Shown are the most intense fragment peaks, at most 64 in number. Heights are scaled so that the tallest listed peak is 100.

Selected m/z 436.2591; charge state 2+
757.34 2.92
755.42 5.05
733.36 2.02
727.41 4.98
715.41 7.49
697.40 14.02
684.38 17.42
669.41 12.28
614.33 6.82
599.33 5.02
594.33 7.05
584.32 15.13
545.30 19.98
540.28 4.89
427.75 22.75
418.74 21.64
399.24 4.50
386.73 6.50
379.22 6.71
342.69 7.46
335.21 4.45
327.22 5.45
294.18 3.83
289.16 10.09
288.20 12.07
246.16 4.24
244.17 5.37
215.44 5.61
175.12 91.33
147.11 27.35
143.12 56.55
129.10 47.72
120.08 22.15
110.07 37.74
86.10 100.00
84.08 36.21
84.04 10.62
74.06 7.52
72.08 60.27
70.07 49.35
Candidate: GLREQLR
P(correct): 0.60
Observed mass: 870.504 Da
Fragment ions:
| m/z | ion |
|---|---|
| 84.04 | immonium E-H2O |
| 86.10 | immonium L/I |
| 143.12 | a(2) |
| 175.12 | y(1) |
| 288.20 | y(2) |
| 327.22 | b(3) |
| 342.69 | y(5)-NH3(2+) |
| 399.24 | y(3)-NH3 |
| 427.75 | p-NH3(2+) |
| 545.30 | y(4) |
| 584.32 | b(5) |
| 669.41 | a(6) |
| 684.38 | y(5)-NH3 |
| 697.40 | b(6) |

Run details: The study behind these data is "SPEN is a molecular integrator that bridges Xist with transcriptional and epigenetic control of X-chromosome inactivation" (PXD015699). Organism(s): Mus musculus. Experimental condition: material: nuclear extract; extract: GFP-trap immunoprecipitate. Proteins were digested with trypsin. MS instrument: Q Exactive HF-X | fragmentation: HCD.